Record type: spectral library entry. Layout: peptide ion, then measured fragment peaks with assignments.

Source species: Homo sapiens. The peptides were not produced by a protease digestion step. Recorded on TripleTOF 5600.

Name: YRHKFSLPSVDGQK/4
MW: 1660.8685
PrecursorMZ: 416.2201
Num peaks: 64
110.068 10
120.078 12 imm F
120.085 19
129.102 34 y1-H2O
136.075 10 imm Y
147.110 10 y1
224.114 9 y4(2+)
258.146 16 y2-NH3
297.159 10
303.139 18
320.169 16 b2
332.182 19
332.190 37 y3
332.199 21
332.213 9
390.552 9
411.723 48 precursor-H2O(4+)
430.192 12 y4-NH3
447.210 67
447.221 100 y4
452.760 13
457.238 11 b3
466.748 15
474.252 15
474.261 13
544.800 14
546.277 21
546.287 36 y5
549.794 27 b9-H2O(2+)
549.805 31
558.788 29
558.796 30 b9(2+)
558.834 10
633.310 13
633.325 17 y6
639.348 10
714.381 9 b5-H2O
830.811 23
831.020 23
907.434 9
913.450 19 y9-NH3
916.479 15
932.506 42 b7
932.517 39
982.485 11
985.502 13
1001.551 15
1001.574 17
1091.597 29
1091.616 17
1098.560 22
1098.607 11
1116.600 32 b9
1116.620 23
1116.640 25
1169.670 20
1194.611 10
1194.639 9
1245.433 18
1245.687 42
1636.871 13
1643.926 23
1643.957 17
1961.982 16
Chance of being right: 99%